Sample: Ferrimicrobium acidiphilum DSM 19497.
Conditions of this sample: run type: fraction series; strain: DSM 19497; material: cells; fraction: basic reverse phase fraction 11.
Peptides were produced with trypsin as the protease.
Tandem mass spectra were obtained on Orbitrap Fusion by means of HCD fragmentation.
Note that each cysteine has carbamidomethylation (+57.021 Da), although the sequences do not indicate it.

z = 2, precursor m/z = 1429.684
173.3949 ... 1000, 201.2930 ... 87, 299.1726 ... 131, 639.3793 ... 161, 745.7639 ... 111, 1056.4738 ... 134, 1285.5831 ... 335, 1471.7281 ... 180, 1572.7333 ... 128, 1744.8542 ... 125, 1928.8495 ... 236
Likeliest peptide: ALNLNLQYANGNTSVTQEMDAYASAAK
Assignment confidence: 0.60
Alternatives: anything else, 0.40
Matched peaks: y(12) 1285.5831, y(19) 1928.8495, b(6) 639.3793, y(10) 1056.4738, b(3) 299.1726, y(15) 1572.7333